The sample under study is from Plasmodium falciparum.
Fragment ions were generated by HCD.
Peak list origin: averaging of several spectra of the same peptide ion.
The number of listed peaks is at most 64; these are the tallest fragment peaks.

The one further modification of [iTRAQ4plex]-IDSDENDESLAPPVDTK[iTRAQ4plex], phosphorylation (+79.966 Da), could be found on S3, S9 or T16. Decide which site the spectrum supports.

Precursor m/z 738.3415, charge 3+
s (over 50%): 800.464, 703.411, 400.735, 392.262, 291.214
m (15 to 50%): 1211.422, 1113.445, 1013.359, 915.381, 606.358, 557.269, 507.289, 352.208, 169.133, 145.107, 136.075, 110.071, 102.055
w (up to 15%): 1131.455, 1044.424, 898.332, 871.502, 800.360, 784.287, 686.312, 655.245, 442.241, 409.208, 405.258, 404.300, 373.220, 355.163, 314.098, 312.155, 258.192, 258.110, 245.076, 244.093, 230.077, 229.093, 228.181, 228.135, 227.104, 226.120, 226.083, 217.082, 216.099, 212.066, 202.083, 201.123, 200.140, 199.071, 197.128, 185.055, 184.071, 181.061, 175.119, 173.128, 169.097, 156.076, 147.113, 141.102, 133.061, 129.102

Site assignment: S3 ([iTRAQ4plex]-IDS[Phospho]DENDESLAPPVDTK[iTRAQ4plex]). When tested against b5 at 784.287, b6 at 898.332 and b7 at 1013.359, the placement at S3 holds and the placement at S9 does not. The ion evidence from y2 at 392.262, y6(2+) at 400.735 and y6 at 800.464 matches a modified S3 and not a modification on T16.

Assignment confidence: confident
Peaks accounted for:
291.214	y1
392.262	y2
507.289	y3
606.358	y4
703.411	y5
352.208	y5(2+)
800.464	y6
400.735	y6(2+)
871.502	y7
258.192	b1
373.220	b2
655.245	b4
784.287	b5
898.332	b6
1013.359	b7
442.241	b3-H3PO4
557.269	b4-H3PO4
686.312	b5-H3PO4
800.360	b6-H3PO4
915.381	b7-H3PO4
1044.424	b8-H3PO4
1131.455	b9-H3PO4
1211.422	b9-H2O
141.102	AP-CO internal
169.097	AP internal
169.133	PV-CO internal
173.128	SL-CO internal
197.128	PV internal
199.071	ES-H2O internal
201.123	SL internal
202.083	ND-CO internal
216.099	EN-CO internal
217.082	ES internal
226.083	EN-H2O internal
230.077	ND internal
244.093	EN internal
245.076	DE internal
312.155	PVD internal
409.208	PPVD internal
102.055	imm(E)
145.107	whole tag